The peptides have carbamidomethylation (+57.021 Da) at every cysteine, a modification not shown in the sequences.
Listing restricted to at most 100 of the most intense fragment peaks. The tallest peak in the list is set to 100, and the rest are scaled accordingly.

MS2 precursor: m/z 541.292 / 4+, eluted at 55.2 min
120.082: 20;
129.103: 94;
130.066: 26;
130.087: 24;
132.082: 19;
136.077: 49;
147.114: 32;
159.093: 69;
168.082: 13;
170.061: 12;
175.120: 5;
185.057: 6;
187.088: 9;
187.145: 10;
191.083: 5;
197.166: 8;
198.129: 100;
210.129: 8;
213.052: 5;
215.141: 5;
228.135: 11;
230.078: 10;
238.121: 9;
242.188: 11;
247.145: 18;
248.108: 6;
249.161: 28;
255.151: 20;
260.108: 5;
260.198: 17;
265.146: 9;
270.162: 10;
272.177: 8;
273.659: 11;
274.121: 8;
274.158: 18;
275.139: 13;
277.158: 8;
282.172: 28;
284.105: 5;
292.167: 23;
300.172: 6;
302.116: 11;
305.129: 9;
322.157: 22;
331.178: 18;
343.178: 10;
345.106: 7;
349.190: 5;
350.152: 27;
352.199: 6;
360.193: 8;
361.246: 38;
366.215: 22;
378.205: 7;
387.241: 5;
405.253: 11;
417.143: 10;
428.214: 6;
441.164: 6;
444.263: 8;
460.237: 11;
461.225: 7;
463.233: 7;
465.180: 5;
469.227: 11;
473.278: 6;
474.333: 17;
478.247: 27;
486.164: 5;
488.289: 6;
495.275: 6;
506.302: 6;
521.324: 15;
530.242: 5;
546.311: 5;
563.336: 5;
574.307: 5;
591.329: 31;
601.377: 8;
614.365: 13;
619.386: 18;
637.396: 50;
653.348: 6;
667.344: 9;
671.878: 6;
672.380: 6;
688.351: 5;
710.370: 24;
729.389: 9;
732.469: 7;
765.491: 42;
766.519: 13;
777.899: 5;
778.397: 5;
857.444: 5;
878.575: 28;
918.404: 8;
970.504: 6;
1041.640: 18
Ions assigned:
mz,ion
129.103,y1-H2O
130.087,y1-NH3
136.077,immonium Y
147.114,y1
159.093,immonium W
242.188,y2-H2O
260.198,y2
274.158,b2-H2O
275.139,b2-NH3
292.167,b2
345.106,int NDD
360.193,int YIT-H2O
361.246,y3
378.205,int YIT
405.253,int YLK
417.143,int DDW
460.237,b3-H2O
461.225,b3-NH3
463.233,int YWL
465.180,int DWY
474.333,y4
478.247,b3
506.302,int KYIT
521.324,y8(2+)
563.336,a4
574.307,b4-NH3
591.329,b4
614.365,y9(2+)
619.386,y5-H2O
637.396,y5
671.878,y10(2+)
672.380,y10(2+) 13C
688.351,b5-NH3
729.389,y11(2+)
765.491,y6
777.899,y12-NH3(2+)
778.397,y12-NH3(2+) 13C
878.575,y7
918.404,b7-NH3
1041.640,y8
Call: KYWLNDDWYLKYITLK [0.99]
Molecular formula: C107H152N22O26
Monoisotopic mass: 2161.1248 Da
Backbone bonds with an ion: 14 of 15
Protein: Polyunsaturated fatty acid 5-lipoxygenase (ALOX5, P09917)
Protein's organism: Homo sapiens
Neutral mass: 2161.139 Da

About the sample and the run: In terms of species, the sample is from Homo sapiens. The digest was prepared with trypsin. Fragmentation by HCD.